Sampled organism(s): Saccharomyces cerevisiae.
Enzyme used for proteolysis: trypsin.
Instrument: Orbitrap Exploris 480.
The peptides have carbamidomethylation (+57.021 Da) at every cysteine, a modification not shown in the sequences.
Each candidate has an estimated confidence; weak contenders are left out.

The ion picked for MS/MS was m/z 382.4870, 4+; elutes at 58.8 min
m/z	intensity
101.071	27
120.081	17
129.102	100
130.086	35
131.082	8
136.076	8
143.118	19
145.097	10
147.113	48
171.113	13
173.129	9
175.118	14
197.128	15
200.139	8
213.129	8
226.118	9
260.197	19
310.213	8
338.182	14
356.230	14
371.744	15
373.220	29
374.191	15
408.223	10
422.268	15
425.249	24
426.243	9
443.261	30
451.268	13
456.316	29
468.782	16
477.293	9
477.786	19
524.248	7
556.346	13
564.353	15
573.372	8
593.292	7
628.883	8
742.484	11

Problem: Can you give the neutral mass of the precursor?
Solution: Subtract 1.00728 from the m/z and multiply the result by 4: 1525.919 Da.

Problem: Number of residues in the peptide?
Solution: The peptide is 14 residues long.

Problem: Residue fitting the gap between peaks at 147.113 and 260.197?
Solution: Spacing 113.084 -> leucine or isoleucine (L/I), residue mass 113.084.

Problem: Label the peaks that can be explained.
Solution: y1 +K at 147.11, y2 +L at 260.20, y4 +PV at 456.32, y7 +GTK at 742.48, y7²⁺ at 371.74, y8²⁺ +T at 422.27, b3 +KNL at 356.23, b4 +S at 443.26, b5 +L at 556.35, y1-H2O at 129.10, y1-NH3 at 130.09, y9-H2O²⁺ at 477.29, y9-NH3²⁺ at 477.79, b2-NH3 at 226.12, b4-H2O at 425.25, b4-H2O²⁺ at 213.13, PV internal at 197.13, PVL internal at 310.21, imm Q at 101.07

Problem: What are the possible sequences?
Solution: KNLSLQTGTKPVLK
Estimated confidence: 0.99

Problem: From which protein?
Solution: Cytochrome b-c1 complex subunit 1, mitochondrial (COR1, P07256), residues 226 to 239.

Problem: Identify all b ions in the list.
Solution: b3, b4 and b5.